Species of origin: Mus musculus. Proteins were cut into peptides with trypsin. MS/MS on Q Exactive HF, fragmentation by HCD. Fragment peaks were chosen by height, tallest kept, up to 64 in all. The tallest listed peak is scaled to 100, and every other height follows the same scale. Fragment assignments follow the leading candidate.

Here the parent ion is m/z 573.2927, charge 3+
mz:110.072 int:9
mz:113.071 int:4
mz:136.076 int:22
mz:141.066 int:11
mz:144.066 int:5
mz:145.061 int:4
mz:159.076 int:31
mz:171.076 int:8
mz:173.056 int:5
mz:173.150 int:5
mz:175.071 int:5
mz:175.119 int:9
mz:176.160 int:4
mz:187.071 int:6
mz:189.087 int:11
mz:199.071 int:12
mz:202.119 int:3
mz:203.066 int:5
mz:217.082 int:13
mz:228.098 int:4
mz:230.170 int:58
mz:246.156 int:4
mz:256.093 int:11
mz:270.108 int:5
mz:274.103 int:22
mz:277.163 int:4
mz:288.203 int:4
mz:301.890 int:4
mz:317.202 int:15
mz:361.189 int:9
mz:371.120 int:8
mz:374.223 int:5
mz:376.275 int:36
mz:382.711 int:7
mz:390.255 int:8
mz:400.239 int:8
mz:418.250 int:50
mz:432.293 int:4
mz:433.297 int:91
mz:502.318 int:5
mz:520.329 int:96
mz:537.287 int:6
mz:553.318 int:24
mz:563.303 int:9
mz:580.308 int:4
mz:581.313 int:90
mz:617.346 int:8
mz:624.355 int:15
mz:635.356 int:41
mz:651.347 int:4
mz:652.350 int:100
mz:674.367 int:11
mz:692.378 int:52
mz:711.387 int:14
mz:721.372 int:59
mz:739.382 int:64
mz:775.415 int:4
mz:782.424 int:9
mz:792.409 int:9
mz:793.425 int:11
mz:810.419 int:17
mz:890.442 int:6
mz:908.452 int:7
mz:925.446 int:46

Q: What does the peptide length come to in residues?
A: 13 amino acid residues.

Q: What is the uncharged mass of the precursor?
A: 1716.856 Da [(m/z − 1.00728) × 3].

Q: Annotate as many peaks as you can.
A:
y1 +K(+229.16) 376.275
y2 +G 433.297
y3 +S 520.329
y4 +D 635.356
y5 +G 692.378
y6 +T 793.425
y7 +D 908.452
b1 +(+229.16)-S 317.202
b2 +T 418.250
b3 +Y 581.313
b4 +A 652.350
b5 +S 739.382
b6 +A 810.419
b7 +D 925.446
y3-H2O 502.318
y4-H2O 617.346
y5-H2O 674.367
y6-H2O 775.415
y7-H2O 890.442
b2-H2O 400.239
b3-H2O 563.303
b5-H2O 721.372
b6-H2O 792.409
a2 390.255
a3 553.318
a4 624.355
a5 711.387
a6 782.424
internal AS-H2O 141.066
internal SG 145.061
internal AS 159.076
internal GD 173.056
internal DS-CO 175.071
internal AD 187.071
internal DT-CO 189.087
internal DT-H2O 199.071
internal DS 203.066
internal DT 217.082
internal SAD-H2O 256.093
internal SAD 274.103
Y immonium 136.076
tag ion 230.170

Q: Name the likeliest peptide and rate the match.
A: (+229.16)-STYASADTGDSGK(+229.16)
Match probability: 99%